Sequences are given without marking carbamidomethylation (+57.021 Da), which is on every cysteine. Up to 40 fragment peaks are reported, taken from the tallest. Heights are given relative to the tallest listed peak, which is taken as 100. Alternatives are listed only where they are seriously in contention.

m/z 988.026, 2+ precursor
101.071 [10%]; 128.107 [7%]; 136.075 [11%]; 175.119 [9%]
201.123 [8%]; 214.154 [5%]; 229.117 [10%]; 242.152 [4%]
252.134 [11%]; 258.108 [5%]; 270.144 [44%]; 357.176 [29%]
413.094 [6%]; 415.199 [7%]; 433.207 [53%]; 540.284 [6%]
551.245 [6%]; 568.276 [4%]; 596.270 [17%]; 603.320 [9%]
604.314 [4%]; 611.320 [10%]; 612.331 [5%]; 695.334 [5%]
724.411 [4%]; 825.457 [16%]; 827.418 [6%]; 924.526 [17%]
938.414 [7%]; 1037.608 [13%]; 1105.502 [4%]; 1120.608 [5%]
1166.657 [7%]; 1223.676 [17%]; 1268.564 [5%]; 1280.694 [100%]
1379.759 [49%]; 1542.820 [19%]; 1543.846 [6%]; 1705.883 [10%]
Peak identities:
- a1, 128.107
- imm(Y), 136.075
- y1, 175.119
- VT internal, 201.123
- LD internal, 229.117
- a2, 242.152
- b2-H2O, 252.134
- b2, 270.144
- GGEI internal, 357.176
- b3-H2O, 415.199
- b3, 433.207
- y4, 540.284
- a4, 568.276
- b4, 596.270
- y5, 611.320
- y11++, 612.331
- b5, 695.334
- y6, 724.411
- y7, 825.457
- y8, 924.526
- b8, 938.414
- y9, 1037.608
- y10, 1166.657
- y11, 1223.676
- y12, 1280.694
- y13, 1379.759
- y14, 1542.820
- y15, 1705.883
Shortlist:
1) [+42.0106]-LNYYVGGEIVTIAHLDR	90%
Mods: acetylation on the N-terminus
Monoisotopic mass: 1974.0211 Da
Intensity explained: 88%
Measured neutral mass: 1974.037 Da

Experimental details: The biological source of the sample is Homo sapiens. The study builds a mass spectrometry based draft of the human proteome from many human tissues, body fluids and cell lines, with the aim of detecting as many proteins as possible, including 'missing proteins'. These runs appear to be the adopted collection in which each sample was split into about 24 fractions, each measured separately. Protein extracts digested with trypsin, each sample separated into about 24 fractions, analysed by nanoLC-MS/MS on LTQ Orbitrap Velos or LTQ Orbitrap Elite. Protease: trypsin. Ions fragmented via HCD.